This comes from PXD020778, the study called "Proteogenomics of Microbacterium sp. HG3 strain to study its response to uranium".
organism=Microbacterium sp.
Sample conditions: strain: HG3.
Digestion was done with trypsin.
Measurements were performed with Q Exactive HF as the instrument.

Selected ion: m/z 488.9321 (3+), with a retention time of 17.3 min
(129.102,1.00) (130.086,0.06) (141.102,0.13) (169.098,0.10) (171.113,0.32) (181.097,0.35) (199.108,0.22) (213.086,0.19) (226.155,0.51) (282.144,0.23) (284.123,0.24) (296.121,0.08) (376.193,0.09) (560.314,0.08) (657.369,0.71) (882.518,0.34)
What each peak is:
| m/z | ion |
|---|---|
| 376.19 | y4 |
| 560.31 | y6 +AL |
| 657.37 | y7 +P |
| 882.52 | y9 +PK |
| 199.11 | b2 +PT |
| 181.10 | b2-H2O |
| 282.14 | b3-H2O |
| 171.11 | a2 |
| 141.10 | int AP-CO |
| 169.10 | int AP |
| 213.09 | int PD |
| 226.16 | int PK |
| 284.12 | int PDA |
Proposed peptide: PTTPDAPKPALGGSR, probability 0.90
Elemental formula: C63H105N19O21 | Calculated monoisotopic mass: 1463.7732 Da | Error: +0.8 ppm | Bond coverage: 5 of 14 | Observed mass: 1463.774 Da